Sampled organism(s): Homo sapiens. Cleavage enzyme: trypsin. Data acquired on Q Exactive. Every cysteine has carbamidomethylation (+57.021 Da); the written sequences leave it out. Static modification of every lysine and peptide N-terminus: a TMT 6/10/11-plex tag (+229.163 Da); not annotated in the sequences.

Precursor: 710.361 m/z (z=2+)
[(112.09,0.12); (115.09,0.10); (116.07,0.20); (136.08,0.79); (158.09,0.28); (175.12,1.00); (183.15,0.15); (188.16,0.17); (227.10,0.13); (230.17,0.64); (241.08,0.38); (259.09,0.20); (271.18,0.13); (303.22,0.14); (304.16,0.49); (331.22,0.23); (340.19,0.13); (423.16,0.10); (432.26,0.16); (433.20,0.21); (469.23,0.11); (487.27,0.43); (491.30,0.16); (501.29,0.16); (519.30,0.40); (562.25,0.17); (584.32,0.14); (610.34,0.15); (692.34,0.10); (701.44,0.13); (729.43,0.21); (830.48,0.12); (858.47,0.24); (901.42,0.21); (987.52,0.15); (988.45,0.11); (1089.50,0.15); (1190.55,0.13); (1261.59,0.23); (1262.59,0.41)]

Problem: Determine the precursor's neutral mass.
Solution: 1418.707 Da, calculated as (m/z − 1.00728) × 2.

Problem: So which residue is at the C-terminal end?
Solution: R, arginine.

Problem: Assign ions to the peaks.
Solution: y1 at 175.12 | y2 at 304.16 | y3 at 433.20 | y4 at 562.25 | y7 at 901.42 | y8 at 988.45 | y9 at 1089.50 | b1 at 331.22 | b2 at 432.26 | b3 at 519.30 | b5 at 729.43 | b6 at 858.47 | b7 at 987.52 | y1-17 at 158.09 | b3-18 at 501.29 | a1 at 303.22 | a3 at 491.30 | a5 at 701.44 | a6 at 830.48 | int. EE-18 at 241.08 | int. EE at 259.09 | int. PLE at 340.19 | int. PLEE at 469.23 | imm. R-17 at 112.09 | cleaved tag at 230.17

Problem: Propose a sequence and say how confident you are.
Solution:
  TTSPLEEEER	99%

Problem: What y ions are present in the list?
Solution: y1, y2, y3, y4, y7, y8 and y9.

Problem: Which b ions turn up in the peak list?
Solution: b1, b2, b3, b5, b6 and b7.